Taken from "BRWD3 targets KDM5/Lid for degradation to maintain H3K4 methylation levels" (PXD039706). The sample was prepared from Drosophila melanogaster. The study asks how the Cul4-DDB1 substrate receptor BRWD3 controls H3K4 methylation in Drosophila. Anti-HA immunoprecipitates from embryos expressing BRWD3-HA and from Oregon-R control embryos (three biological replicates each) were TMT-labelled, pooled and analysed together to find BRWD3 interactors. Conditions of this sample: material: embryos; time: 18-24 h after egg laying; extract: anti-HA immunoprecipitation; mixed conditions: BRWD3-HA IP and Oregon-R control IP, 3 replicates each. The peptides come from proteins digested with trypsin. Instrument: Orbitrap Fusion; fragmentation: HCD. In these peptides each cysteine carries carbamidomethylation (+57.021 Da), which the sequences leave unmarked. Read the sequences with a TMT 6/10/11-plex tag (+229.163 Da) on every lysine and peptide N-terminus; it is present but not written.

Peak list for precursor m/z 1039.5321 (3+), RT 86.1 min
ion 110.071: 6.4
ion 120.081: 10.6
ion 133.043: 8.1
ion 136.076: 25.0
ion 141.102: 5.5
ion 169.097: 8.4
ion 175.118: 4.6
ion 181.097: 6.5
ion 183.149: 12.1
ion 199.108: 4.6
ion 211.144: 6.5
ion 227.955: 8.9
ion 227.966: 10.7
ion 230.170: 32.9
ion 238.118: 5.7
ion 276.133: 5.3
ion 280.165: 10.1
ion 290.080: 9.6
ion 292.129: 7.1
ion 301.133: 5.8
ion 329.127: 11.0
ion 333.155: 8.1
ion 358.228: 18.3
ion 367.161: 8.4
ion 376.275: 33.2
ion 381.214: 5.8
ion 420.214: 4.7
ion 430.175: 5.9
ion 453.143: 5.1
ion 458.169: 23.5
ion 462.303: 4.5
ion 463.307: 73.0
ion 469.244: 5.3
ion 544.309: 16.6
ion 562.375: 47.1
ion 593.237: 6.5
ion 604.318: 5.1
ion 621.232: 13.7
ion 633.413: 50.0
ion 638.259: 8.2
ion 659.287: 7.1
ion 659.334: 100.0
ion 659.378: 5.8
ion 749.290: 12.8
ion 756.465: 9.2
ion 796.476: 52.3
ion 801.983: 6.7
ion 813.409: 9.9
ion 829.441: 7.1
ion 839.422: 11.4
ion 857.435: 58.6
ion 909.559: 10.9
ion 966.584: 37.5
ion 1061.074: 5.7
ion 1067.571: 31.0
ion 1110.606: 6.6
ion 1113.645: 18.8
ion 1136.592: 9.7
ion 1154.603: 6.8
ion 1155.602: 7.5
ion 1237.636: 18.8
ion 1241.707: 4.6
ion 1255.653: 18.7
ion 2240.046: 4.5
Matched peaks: y1 = 376.275, y2 = 463.307, y3 = 562.375, y4 = 633.413, y5 = 796.476, y6 = 909.559, y7 = 966.584, y8 = 1113.645, y9 = 1241.707, b1 = 358.228, b2 = 544.309, b3 = 659.334, b5 = 857.435, b7 = 1067.571, b8 = 1154.603, b9 = 1255.653, b5-H2O = 839.422, b8-H2O = 1136.592, b9-H2O = 1237.636, a5 = 829.441, PA-CO internal = 141.102, PA internal = 169.097, PT-H2O internal = 181.097, PI-CO internal = 183.149, PT internal = 199.108, PI internal = 211.144, QF internal = 276.133, CE internal = 290.080, YQ internal = 292.129, PAC internal = 329.127, QFG internal = 333.155, TPAC internal = 430.175, CEY internal = 453.143, PACE internal = 458.169, PACEY internal = 621.232, PACEYQ internal = 749.290, imm. F = 120.081, imm. C(cam) = 133.043, imm. Y = 136.076, tag ion = 230.170, b8 isotope = 1155.602
Likeliest peptide: QWDPTPISTPACEYQFGLYAVSK (99%)
Mods: only the fixed ones
Elemental formula: C138[13C]8H216N30[15N]2O41S
Calculated mass: 3115.5731 Da
Intensity explained: 85%
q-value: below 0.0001
Protein: LD20793p (PeriA, O17452)
Protein positions: 87-109
Precursor neutral mass: 3115.574 Da